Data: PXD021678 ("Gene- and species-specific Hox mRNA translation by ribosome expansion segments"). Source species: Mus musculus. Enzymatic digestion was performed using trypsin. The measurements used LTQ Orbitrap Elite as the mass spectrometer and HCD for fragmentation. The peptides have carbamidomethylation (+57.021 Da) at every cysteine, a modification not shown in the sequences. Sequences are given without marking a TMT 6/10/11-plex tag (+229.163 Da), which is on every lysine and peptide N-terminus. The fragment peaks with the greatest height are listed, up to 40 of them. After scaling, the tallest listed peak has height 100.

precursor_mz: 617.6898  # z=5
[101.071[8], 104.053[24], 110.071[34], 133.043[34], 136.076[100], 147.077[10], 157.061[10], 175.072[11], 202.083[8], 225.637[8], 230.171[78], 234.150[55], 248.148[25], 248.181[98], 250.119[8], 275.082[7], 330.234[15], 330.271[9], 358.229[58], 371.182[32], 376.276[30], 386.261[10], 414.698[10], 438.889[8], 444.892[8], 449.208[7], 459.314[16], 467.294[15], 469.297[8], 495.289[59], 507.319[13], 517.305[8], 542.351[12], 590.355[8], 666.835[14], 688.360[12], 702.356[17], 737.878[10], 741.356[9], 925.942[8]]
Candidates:
- QHMDSSTSAASSSNYCNQM[Oxidation]MKSR selected as M+2	very low, 20%
- QHMDSSTSAASSSNYCNQMM[Oxidation]KSR selected as M+2	very low, 20%
The peaks do not settle the modification site.
Neutral mass: 3083.413 Da (M+2 peak)
Peak annotations (first sequence):
[101.071[8] Q immonium, 104.053[24] M immonium, 110.071[34] H immonium, 133.043[34] C(cam) immonium, 136.076[100] Y immonium, 147.077[10] int SS-28, 157.061[10] int SS-18, 175.072[11] int SS, 202.083[8] int SN, 225.637[8] ?, 230.171[78] whole tag, 234.150[55] ?, 248.148[25] b2^2, 248.181[98] ?, 250.119[8] ?, 275.082[7] int CN, 330.234[15] a1, 330.271[9] ?, 358.229[58] b1, 371.182[32] b4^2, 376.276[30] ?, 386.261[10] ?, 414.698[10] b5^2, 438.889[8] ?, 444.892[8] ?, 449.208[7] b6-18^2, 459.314[16] ?, 467.294[15] a2, 469.297[8] ?, 495.289[59] b2, 507.319[13] ?, 517.305[8] ?, 542.351[12] ?, 590.355[8] ?, 666.835[14] ?, 688.360[12] ?, 702.356[17] ?, 737.878[10] ?, 741.356[9] b4, 925.942[8] ?]